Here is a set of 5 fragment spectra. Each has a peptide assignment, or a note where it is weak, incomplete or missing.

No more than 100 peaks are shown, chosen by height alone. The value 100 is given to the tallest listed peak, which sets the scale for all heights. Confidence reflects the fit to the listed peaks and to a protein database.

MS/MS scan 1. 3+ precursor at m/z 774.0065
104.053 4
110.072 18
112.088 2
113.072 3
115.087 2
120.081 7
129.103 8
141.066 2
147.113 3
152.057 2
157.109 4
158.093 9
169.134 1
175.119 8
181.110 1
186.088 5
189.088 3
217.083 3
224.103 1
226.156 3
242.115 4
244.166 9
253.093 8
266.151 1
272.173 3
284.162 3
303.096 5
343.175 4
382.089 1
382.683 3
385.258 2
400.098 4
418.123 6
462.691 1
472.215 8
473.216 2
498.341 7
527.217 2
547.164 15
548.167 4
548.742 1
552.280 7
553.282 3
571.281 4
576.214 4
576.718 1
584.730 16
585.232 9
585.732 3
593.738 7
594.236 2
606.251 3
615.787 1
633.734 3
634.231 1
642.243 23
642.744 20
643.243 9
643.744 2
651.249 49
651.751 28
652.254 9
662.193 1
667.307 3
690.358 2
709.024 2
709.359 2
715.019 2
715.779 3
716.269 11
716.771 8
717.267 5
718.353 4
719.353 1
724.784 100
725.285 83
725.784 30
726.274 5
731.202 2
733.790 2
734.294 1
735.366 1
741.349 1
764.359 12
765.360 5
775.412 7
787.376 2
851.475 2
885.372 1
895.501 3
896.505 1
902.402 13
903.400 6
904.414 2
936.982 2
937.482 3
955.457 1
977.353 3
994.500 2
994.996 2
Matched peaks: 147.113 y1 +K, 244.166 y2 +P, 186.088 b2 +NA, 527.217 b10^2, 129.103 y1-H2O, 226.156 y2-H2O, 955.457 b10-H3PO4, 158.093 a2, 741.349 precursor-H3PO4^3, 110.072 H immonium, 112.088 R-NH3 immonium
Sequence: NASTDALRGS[Phospho]PDHTTNGETAPK
Confidence: doubtful, 25%
Runners-up: NAS[Phospho]TDALRGSPDHTTNGETAPK [doubtful, 10%]; NASTDALRGSPDHTTNGET[Phospho]APK [doubtful, 5%]; NASTDALRGSPDHTT[Phospho]NGETAPK [doubtful, 5%]
These differ only in where the modification sits.
Precursor neutral mass: 2318.998 Da

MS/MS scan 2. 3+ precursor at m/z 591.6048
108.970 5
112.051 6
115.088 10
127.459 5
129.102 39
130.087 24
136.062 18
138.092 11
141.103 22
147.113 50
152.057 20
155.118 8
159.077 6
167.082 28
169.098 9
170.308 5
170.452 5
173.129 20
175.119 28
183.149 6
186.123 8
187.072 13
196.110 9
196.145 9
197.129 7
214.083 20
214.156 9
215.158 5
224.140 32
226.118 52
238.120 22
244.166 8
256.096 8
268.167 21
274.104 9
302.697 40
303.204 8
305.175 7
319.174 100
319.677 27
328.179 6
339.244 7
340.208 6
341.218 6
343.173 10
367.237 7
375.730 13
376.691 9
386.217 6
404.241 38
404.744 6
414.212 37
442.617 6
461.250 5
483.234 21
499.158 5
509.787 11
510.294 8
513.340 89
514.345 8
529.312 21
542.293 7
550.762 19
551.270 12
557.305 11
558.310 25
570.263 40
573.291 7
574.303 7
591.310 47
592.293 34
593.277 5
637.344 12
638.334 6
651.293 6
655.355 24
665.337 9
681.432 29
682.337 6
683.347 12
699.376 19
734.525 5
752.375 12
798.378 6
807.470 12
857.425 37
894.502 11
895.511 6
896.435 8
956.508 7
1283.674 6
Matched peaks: 147.113 y1 +K, 303.204 y3 +GV, 513.340 y5 +PL, 681.432 y7 +PA, 341.218 y7^2, 343.173 b3 +RGE, 414.212 b4 +A, 129.102 y1-H2O, 130.087 y1-NH3, 375.730 y8-H3PO4^2, 807.470 y9-H3PO4, 404.241 y9-H3PO4^2, 894.502 y10-H3PO4, 483.234 b5-H3PO4, 570.263 b6-H3PO4, 683.347 b7-H3PO4, 386.217 a4, 268.167 PLG internal, 367.237 PLGV internal, 404.744 y9-H3PO4^2 13C, 514.345 y5 13C, 895.511 y10-H3PO4 13C
Sequence: RGEAS[Phospho]SISGS[Phospho]PAPLGVK
Confidence: tentative, 50%
Runners-up: RGEASS[Phospho]ISGS[Phospho]PAPLGVK [tentative, 45%]
These differ only in where the modification sits.
Precursor neutral mass: 1771.793 Da

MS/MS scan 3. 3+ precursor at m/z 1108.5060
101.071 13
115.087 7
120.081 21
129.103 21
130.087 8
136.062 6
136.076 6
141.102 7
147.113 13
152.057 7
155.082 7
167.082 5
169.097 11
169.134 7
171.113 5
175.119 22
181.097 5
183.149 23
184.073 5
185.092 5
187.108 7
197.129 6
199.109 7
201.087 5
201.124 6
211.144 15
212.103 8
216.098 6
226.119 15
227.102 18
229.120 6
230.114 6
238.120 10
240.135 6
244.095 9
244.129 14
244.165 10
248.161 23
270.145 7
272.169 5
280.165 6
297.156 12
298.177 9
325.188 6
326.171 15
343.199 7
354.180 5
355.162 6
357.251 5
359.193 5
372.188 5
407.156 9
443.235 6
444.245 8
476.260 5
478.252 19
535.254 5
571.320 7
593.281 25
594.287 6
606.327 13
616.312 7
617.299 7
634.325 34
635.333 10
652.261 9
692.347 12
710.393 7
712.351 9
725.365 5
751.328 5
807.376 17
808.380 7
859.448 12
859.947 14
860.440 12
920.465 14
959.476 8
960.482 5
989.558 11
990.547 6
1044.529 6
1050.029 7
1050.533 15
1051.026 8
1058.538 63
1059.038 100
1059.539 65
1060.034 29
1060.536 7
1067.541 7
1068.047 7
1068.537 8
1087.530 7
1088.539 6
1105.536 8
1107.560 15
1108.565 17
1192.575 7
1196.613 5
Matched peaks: 147.113 y1 +K, 248.161 y2 +T, 478.252 y4 +TE, 593.281 y5 +D, 692.347 y6 +V, 807.376 y7 +D, 920.465 y8 +L, 1105.536 y10 +GQ, 1192.575 y11 +S, 244.129 b2 +KD, 372.188 b3 +Q, 535.254 b4 +Y, 634.325 b5 +V, 959.476 b8 +PEV, 129.103 y1-H2O, 130.087 y1-NH3, 359.193 y3-H2O, 1087.530 y10-H2O, 226.119 b2-H2O, 227.102 b2-NH3, 354.180 b3-H2O, 355.162 b3-NH3, 616.312 b5-H2O, 617.299 b5-NH3, 606.327 a5, 326.171 VPE internal, 407.156 DQY internal, 101.071 Q immonium, 120.081 F immonium, 136.076 Y immonium, 594.287 y5 13C, 635.333 b5 13C, 808.380 y7 13C, 960.482 b8 13C, 1088.539 y10-H2O 13C
Sequence: KDQYVPEVS[Phospho]ALDFTQNSESGQLDVDTETK
Confidence: tentative, 45%
Runners-up: KDQYVPEVSALDFTQNS[Phospho]ESGQLDVDTETK [doubtful, 30%]; KDQYVPEVSALDFT[Phospho]QNSESGQLDVDTETK [doubtful, 15%]
These differ only in where the modification sits.
Precursor neutral mass: 3322.496 Da

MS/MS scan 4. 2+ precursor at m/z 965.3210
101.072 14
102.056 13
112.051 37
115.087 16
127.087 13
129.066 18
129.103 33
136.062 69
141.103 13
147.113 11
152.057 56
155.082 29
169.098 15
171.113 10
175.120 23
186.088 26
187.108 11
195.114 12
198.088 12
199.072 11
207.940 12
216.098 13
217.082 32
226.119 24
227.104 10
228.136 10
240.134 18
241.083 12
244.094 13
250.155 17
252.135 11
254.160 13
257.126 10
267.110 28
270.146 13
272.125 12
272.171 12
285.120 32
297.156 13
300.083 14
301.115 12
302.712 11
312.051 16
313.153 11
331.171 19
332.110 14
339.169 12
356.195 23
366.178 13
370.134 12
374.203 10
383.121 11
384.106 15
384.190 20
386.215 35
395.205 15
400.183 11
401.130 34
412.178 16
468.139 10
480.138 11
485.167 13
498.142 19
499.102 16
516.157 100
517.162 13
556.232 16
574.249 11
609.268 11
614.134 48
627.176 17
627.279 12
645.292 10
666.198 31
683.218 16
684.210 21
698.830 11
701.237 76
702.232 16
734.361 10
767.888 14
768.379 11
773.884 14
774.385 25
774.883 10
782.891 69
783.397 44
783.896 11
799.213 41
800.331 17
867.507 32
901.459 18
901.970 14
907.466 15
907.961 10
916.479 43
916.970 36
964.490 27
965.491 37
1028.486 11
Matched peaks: 129.066 b2 +AG, 216.098 b3 +S, 574.249 b7, 645.292 b8 +A, 217.082 y2-H3PO4, 332.110 y3-H3PO4, 499.102 y4-H3PO4, 614.134 y5-H3PO4, 799.213 y7-H3PO4, 198.088 b3-H2O, 285.120 b4-H2O, 384.190 b5-H2O, 556.232 b7-H2O, 627.279 b8-H2O, 101.072 a2, 102.056 E immonium
Sequence: AGSSVGDAMSAVGQDS[Phospho]DS[Phospho]E
Confidence: tentative, 50%
Runners-up: AGSSVGDAMS[Phospho]AVGQDSDS[Phospho]E [doubtful, 35%]
These differ only in where the modification sits.
Precursor neutral mass: 1928.627 Da

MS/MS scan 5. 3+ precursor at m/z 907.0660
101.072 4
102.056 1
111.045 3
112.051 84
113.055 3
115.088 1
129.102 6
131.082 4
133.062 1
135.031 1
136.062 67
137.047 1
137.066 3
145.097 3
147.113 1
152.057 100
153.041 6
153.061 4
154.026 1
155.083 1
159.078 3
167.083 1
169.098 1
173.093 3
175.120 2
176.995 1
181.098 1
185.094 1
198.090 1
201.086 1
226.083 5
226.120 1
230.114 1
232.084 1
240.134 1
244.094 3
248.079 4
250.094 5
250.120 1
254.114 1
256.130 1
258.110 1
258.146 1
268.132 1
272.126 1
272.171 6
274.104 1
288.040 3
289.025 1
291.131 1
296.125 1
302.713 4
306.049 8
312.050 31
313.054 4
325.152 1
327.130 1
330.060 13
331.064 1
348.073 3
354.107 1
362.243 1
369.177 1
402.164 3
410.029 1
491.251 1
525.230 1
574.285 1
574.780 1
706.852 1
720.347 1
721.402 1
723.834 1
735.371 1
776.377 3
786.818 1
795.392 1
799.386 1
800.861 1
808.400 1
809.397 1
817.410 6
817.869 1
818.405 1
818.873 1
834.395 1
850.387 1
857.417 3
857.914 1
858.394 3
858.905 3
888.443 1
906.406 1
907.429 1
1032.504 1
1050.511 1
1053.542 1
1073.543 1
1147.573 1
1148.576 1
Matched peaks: 147.113 y1 +K, 888.443 y8, 1147.573 y10 +C[Carbamidomethyl]V, 574.285 y10^2, 817.869 y15^2, 159.078 b2 +TG, 274.104 b3 +D, 786.818 b14^2, 129.102 y1-H2O, 369.177 b4-H2O, 131.082 a2, 101.072 Q immonium, 102.056 E immonium, 1148.576 y10 13C
Sequence: TGDLGRY[Phospho]LESGDVEC[Carbamidomethyl]VGRADDQVK
Confidence: doubtful, 20%
Runners-up: TGDLGRYLES[Phospho]GDVEC[Carbamidomethyl]VGRADDQVK [doubtful, 15%]; RDTAGKGMGFGSGSGGLT[Phospho]STTHSNNNK [doubtful, 10%]
Precursor neutral mass: 2718.176 Da

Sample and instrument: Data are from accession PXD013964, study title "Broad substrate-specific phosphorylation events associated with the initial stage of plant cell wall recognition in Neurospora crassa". organism=Neurospora crassa. Proteolytic enzyme: trypsin. The peptides were measured on Q Exactive.